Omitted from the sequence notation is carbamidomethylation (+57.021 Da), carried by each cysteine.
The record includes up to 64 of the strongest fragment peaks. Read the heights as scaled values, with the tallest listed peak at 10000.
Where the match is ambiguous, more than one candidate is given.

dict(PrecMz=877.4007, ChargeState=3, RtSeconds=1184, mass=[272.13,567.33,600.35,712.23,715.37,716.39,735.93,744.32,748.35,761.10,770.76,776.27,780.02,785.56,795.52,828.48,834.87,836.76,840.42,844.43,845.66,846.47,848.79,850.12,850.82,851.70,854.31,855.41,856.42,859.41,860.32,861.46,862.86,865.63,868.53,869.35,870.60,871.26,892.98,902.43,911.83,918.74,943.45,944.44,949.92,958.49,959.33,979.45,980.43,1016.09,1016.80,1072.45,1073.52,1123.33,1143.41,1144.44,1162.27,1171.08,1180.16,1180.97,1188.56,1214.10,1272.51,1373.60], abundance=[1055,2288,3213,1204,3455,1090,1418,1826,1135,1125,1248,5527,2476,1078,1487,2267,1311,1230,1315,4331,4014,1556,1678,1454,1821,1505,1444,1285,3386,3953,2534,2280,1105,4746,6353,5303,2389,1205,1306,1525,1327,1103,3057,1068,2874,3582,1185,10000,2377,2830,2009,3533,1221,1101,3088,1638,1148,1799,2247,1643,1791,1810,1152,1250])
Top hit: LQQHQSM(ox)PGSM(ox)TEAEDLDGGTLPR
Conf.: high
PTMs: oxidation on M7 and oxidation on M11
Formula: C106H172N32O42S2
Calculated monoisotopic mass: 2629.1748 Da
Mass error: +2.1 ppm
Intensity explained: 36%
Bond coverage: 11 of 23
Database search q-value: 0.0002
Protein: Exocyst complex component 1 (EXOC1, A0A3Q2HK08)
Neutral mass: 2629.180 Da
Assignments:
m/z 272.13: y2
m/z 600.35: y6
m/z 715.37: y7
m/z 828.48: y8
m/z 943.45: y9
m/z 1072.45: y10
m/z 1143.41: y11
m/z 1272.51: y12
m/z 1373.60: y13
m/z 761.10: y14++
m/z 744.32: b13++
m/z 780.02: b14++
m/z 844.43: b15++
m/z 958.49: b17++
m/z 1016.09: b18++
m/z 1123.33: b21++
m/z 1180.16: b22++
m/z 795.52: y15-H2O++
m/z 770.76: b14-H2O++
m/z 892.98: b16-H2O++
m/z 1171.08: b22-H2O++
m/z 716.39: y7 iso1
m/z 944.44: y9 iso1
m/z 1073.52: y10 iso1
m/z 1144.44: y11 iso1

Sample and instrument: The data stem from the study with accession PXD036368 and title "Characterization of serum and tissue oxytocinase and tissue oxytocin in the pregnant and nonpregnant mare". Organism of origin: Equus caballus. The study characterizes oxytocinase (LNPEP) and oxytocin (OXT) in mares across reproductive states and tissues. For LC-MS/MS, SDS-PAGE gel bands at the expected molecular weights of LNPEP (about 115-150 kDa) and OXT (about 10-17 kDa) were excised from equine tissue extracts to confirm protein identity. The sample was digested using trypsin. For these measurements the instrument was Orbitrap Fusion. Fragments were measured at unit resolution, so match them within 0.5 m/z.